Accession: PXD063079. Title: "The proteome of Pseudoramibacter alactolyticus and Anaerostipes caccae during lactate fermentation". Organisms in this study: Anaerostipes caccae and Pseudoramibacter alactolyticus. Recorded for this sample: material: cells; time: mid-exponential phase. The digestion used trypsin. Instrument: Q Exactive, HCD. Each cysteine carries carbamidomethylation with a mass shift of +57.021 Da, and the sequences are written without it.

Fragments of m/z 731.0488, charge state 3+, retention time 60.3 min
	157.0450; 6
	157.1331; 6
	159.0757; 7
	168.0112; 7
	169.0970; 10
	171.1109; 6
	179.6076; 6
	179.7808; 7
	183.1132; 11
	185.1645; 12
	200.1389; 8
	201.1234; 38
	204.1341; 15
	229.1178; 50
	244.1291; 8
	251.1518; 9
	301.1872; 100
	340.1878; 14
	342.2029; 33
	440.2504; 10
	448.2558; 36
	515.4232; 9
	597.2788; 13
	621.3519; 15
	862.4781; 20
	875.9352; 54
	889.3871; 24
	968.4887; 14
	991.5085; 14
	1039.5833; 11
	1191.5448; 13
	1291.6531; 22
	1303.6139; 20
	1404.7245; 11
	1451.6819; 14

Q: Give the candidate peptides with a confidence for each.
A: LDLVSAGMIHYEPFGIFPGK - confident

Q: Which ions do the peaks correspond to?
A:
- internal-SA, 159.0757
- internal-GI, 171.1109
- a2, 201.1234
- y2, 204.1341
- b2, 229.1178
- internal-IH, 251.1518
- y3, 301.1872
- b3, 342.2029
- y4, 448.2558
- y8, 862.4781
- y16(2+), 875.9352
- y11, 1291.6531
- y12, 1404.7245

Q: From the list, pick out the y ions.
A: y2, y3, y4, y8, y11, y12 and y16.

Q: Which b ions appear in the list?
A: b2 and b3.